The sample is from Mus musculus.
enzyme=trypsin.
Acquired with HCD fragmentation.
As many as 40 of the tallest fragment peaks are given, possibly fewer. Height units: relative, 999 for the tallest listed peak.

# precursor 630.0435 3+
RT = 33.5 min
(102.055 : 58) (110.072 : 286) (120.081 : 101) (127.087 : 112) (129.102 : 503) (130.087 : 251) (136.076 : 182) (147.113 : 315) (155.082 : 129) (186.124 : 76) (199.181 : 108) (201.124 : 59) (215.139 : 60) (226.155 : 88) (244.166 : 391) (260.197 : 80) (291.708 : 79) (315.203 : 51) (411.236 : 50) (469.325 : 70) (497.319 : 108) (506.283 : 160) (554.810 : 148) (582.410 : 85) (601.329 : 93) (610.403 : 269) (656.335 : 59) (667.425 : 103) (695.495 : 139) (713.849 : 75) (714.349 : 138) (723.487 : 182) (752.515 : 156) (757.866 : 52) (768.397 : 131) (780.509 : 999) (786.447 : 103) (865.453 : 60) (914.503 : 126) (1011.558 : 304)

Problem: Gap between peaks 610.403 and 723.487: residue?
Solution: Observed 113.084, residue mass 113.084, matched to leucine or isoleucine (L/I).

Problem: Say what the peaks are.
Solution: 147.113 y1 +K, 244.166 y2 +P, 315.203 y3 +A, 601.329 y6 +GTQ, 786.447 y8 +GK, 914.503 y10 +GA, 1011.558 y11 +P, 506.283 y11++, 554.810 y12++ +P, 497.319 b5, 610.403 b6 +L, 723.487 b7 +L, 780.509 b8 +G, 129.102 y1-H2O, 130.087 y1-NH3, 226.155 y2-H2O, 469.325 a5, 582.410 a6, 695.495 a7, 752.515 a8, 127.087 int(GP-CO), 155.082 int(GP), 186.124 int(GK), 411.236 int(PGAGK)

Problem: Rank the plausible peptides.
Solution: GIRAVLLGPPGAGKGTQAPK (prob. 99%)

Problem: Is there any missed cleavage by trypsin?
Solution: Uncut after R3 and K14; total 2.

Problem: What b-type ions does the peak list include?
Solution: b5, b6, b7 and b8.